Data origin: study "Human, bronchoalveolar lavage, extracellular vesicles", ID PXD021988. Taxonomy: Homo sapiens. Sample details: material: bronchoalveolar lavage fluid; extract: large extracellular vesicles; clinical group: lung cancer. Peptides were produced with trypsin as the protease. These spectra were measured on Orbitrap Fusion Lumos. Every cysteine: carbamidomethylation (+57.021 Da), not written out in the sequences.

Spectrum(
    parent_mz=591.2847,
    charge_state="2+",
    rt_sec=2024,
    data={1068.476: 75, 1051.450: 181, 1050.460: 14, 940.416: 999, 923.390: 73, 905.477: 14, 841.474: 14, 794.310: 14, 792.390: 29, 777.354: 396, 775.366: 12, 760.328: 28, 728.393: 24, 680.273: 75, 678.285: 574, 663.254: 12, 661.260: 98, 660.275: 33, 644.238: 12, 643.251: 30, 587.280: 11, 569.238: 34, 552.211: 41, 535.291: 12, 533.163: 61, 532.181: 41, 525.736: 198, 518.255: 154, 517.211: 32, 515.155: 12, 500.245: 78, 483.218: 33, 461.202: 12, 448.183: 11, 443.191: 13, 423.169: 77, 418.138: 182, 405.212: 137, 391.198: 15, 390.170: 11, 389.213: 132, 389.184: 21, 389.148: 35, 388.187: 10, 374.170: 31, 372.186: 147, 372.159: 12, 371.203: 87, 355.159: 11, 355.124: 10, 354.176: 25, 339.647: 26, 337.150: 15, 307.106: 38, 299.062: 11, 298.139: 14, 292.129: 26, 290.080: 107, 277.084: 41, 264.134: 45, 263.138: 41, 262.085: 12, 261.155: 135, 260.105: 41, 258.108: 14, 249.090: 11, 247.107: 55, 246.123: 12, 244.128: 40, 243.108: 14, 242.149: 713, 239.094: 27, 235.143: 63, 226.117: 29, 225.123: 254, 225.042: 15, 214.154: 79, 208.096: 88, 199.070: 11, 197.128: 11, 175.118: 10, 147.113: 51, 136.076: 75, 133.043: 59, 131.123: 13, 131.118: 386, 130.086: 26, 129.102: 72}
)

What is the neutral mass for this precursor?
The expression (m/z − 1.00728) × 2 evaluates to 1180.555 Da.

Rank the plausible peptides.
IQYVCEQNK
Reliability: very high, 99%

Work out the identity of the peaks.
940.416 y7; 242.149 b2; 678.285 y5; 777.354 y6; 225.123 b2-17; 525.736 y8-18^2; 418.138 int CEQ; 1051.450 y8-17; 518.255 y4; 372.186 y3-17; 405.212 b3; 261.155 y2; 389.213 y3; 290.080 int CE; 661.260 y5-17; 371.203 y3-18; 214.154 a2; 500.245 y4-18; 423.169 int YVC; 1068.476 y8; 136.076 imm(Y); 923.390 y7-17; 129.102 y1-18; 235.143 int YV-28; 133.043 imm(C(cam)); 147.113 y1; 264.134 int QY-28; 532.181 int CEQN; 263.138 int YV; 552.211 int YVCE; 260.105 int VC; 244.128 y2-17; 389.148 int VCE; 660.275 y5-18; 517.211 int VCEQ; 760.328 y6-17; 130.086 y1-17; 339.647 y5^2; 292.129 int QY; 389.184 y6^2; 391.198 int QYV; 1050.460 y8-18; 258.108 int EQ; 243.108 int QN; 262.085 int CE-28; 388.187 b3-17

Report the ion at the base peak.
Ion y7 is the peak at m/z 940.416: the last 7 residues (YVCEQNK), charge 1+.

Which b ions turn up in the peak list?
b2 and b3.

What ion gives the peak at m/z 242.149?
m/z 242.149 = b2; the first 2 residues (IQ), charge 1+.